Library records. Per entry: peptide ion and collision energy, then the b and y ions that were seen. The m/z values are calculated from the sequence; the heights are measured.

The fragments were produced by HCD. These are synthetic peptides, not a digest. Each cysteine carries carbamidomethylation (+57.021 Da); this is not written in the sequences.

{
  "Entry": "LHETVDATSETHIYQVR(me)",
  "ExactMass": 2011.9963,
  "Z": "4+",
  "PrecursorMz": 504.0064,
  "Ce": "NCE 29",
  "peak_mz": [189.135, 251.150, 277.161, 288.203, 346.708, 348.172, 380.193, 383.690, 415.238, 416.262, 416.551, 465.761, 481.241, 530.283, 573.799, 579.325, 580.309, 624.323, 659.841, 692.409, 695.336, 717.355, 717.847, 766.373, 829.468, 930.516, 1059.558],
  "i": [0.09, 0.33, 0.05, 0.05, 0.01, 0.06, 0.16, 0.03, 0.19, 0.11, 0.01, 0.26, 0.37, 0.15, 1.00, 0.48, 0.25, 0.60, 0.20, 0.28, 0.30, 0.29, 0.17, 0.16, 0.13, 0.07, 0.02],
  "ann": ["y1+", "b2+", "y6+++", "y2+", "y5++", "b6++", "b3+", "b7++", "y6++", "y3+", "y10+++", "y7++", "b4+", "y8++", "y9++", "y4+", "b5+", "y10++", "y11++", "y5+", "b6+", "y12++", "b13++", "b7+", "y6+", "y7+", "y8+"]
}

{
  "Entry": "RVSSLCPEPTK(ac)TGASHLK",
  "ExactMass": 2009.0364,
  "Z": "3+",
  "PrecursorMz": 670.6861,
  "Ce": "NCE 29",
  "peak_mz": [147.113, 260.197, 272.166, 306.677, 352.181, 397.256, 400.708, 430.241, 442.253, 465.229, 484.288, 492.777, 541.304, 543.325, 555.325, 612.346, 649.332, 654.351, 699.856, 703.356, 713.394, 734.367, 800.408, 883.500, 929.451, 932.473, 984.547, 1081.600, 1127.551, 1210.643, 1307.695],
  "i": [0.06, 0.04, 0.06, 0.06, 0.15, 0.03, 0.05, 0.05, 0.05, 0.04, 0.05, 0.01, 0.77, 0.43, 0.03, 0.38, 0.01, 0.15, 0.01, 1.00, 0.29, 0.03, 0.01, 0.16, 0.62, 0.01, 0.12, 0.79, 0.05, 0.04, 0.06],
  "ann": ["y1+", "y2+", "b5++", "y6++", "b6++", "y3+", "b7++", "b4+", "y8++", "b8++", "y4+", "y9++", "y10++", "b5+", "y5+", "y6+", "b11++", "y12++", "b12++", "b6+", "y7+", "y13++", "b7+", "y8+", "b8+", "b17++", "y9+", "y10+", "b10+", "y11+", "y12+"]
}

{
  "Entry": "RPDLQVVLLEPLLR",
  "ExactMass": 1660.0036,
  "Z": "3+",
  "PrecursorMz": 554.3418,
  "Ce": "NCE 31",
  "peak_mz": [175.119, 249.674, 254.161, 288.203, 305.669, 355.203, 369.188, 401.287, 404.737, 427.279, 461.279, 482.272, 498.340, 517.821, 582.343, 610.331, 627.382, 709.399, 740.466, 808.468, 853.551, 921.552, 952.619, 1034.636, 1051.687, 1163.678],
  "i": [0.15, 0.14, 0.02, 0.04, 0.17, 0.23, 0.06, 0.04, 0.29, 0.03, 0.13, 0.07, 1.00, 0.02, 0.03, 0.50, 0.54, 0.81, 0.70, 0.60, 0.69, 0.35, 0.13, 0.06, 0.02, 0.04],
  "ann": ["y1+", "y4++", "b2+", "y2+", "b5++", "b6++", "b3+", "y3+", "b7++", "y7++", "b8++", "b4+", "y4+", "b9++", "b10++", "b5+", "y5+", "b6+", "y6+", "b7+", "y7+", "b8+", "y8+", "b9+", "y9+", "b10+"]
}

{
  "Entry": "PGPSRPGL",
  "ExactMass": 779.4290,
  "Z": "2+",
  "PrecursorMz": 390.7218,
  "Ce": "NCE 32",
  "peak_mz": [155.081, 286.176, 313.685, 342.195, 442.277, 495.267, 529.309, 626.362, 683.383],
  "i": [0.14, 0.06, 0.18, 0.01, 0.02, 0.02, 0.16, 0.42, 1.00],
  "ann": ["b2+", "y3+", "y6++", "y7++", "y4+", "b5+", "y5+", "y6+", "y7+"]
}

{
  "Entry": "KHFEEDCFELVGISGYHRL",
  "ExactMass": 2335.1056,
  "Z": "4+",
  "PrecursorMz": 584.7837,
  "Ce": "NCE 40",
  "peak_mz": [132.102, 213.135, 266.161, 288.203, 294.666, 323.177, 336.161, 366.693, 393.674, 413.230, 423.235, 425.262, 451.746, 473.690, 501.280, 542.272, 588.325, 611.745, 645.347, 671.315, 732.379, 786.342, 845.463, 902.484, 946.372, 1001.553, 1093.441, 1222.483],
  "i": [0.17, 0.03, 0.14, 0.11, 0.05, 0.08, 0.03, 0.27, 0.08, 0.11, 0.05, 0.25, 0.21, 0.07, 0.07, 0.05, 0.12, 0.08, 0.40, 0.08, 1.00, 0.16, 0.11, 0.63, 0.14, 0.18, 0.07, 0.06],
  "ann": ["y1+", "y3++", "b2+", "y2+", "y4++", "y5++", "b5++", "y6++", "b6++", "b3+", "y7++", "y3+", "y8++", "b7++", "y9++", "b4+", "y4+", "b9++", "y5+", "b5+", "y6+", "b6+", "y7+", "y8+", "b7+", "y9+", "b8+", "b9+"]
}

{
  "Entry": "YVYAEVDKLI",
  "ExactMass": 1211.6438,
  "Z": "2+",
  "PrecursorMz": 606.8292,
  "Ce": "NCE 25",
  "peak_mz": [132.102, 245.186, 263.139, 373.281, 426.202, 475.763, 484.740, 488.308, 497.239, 525.297, 541.282, 587.376, 626.282, 716.419, 725.350, 787.456, 840.377, 950.519, 968.472, 1049.588, 1081.556],
  "i": [0.23, 0.11, 1.00, 0.08, 0.22, 0.24, 0.04, 0.12, 0.08, 0.01, 0.03, 0.16, 0.09, 0.24, 0.06, 0.28, 0.06, 0.92, 0.12, 0.05, 0.18],
  "ann": ["y1+", "y2+", "b2+", "y3+", "b3+", "y8++", "b8++", "y4+", "b4+", "y9++", "b9++", "y5+", "b5+", "y6+", "b6+", "y7+", "b7+", "y8+", "b8+", "y9+", "b9+"]
}

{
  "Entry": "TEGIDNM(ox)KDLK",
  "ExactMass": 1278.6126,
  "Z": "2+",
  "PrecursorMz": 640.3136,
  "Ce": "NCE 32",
  "peak_mz": [147.113, 231.098, 260.197, 288.119, 375.224, 401.203, 440.216, 496.758, 503.319, 516.230, 525.268, 589.790, 650.354, 764.397, 879.424, 992.508, 1020.430, 1049.530, 1133.514],
  "i": [0.40, 0.81, 1.00, 0.67, 0.15, 0.06, 0.03, 0.06, 0.11, 0.06, 0.61, 0.20, 0.03, 0.23, 0.66, 0.12, 0.37, 0.75, 0.08],
  "ann": ["y1+", "b2+", "y2+", "b3+", "y3+", "b4+", "y7++", "y8++", "y4+", "b5+", "y9++", "y10++", "y5+", "y6+", "y7+", "y8+", "b9+", "y9+", "b10+"]
}

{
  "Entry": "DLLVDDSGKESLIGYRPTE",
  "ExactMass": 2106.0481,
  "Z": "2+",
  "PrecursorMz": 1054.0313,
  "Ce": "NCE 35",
  "peak_mz": [148.060, 229.118, 249.108, 342.202, 346.161, 441.271, 502.262, 646.846, 665.325, 671.325, 675.357, 718.873, 722.347, 776.386, 833.900, 835.431, 881.455, 883.434, 939.976, 948.515, 996.518, 1035.547, 1072.516, 1164.589, 1292.684, 1349.706, 1436.738, 1551.765, 1666.792],
  "i": [0.02, 1.00, 0.02, 0.63, 0.12, 0.05, 0.10, 0.02, 0.07, 0.02, 0.02, 0.03, 0.53, 0.04, 0.08, 0.22, 0.02, 0.09, 0.11, 0.12, 0.03, 0.30, 0.04, 0.30, 0.06, 0.13, 0.12, 0.04, 0.04],
  "ann": ["y1+", "b2+", "y2+", "b3+", "y3+", "b4+", "y4+", "y11++", "y5+", "b6+", "y12++", "y13++", "y6+", "y14++", "y15++", "y7+", "b16++", "y16++", "y17++", "y8+", "y18++", "y9+", "b10+", "y10+", "y11+", "y12+", "y13+", "y14+", "y15+"]
}

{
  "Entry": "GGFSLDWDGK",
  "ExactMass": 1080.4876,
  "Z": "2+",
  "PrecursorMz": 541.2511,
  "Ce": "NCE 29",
  "peak_mz": [115.050, 204.134, 262.119, 319.161, 349.151, 367.179, 484.230, 505.241, 620.267, 733.352, 820.384, 967.452],
  "i": [0.02, 0.18, 0.12, 0.13, 0.10, 0.02, 0.09, 0.22, 0.51, 0.50, 1.00, 0.06],
  "ann": ["b2+", "y2+", "b3+", "y3+", "b4+", "y6++", "y8++", "y4+", "y5+", "y6+", "y7+", "y8+"]
}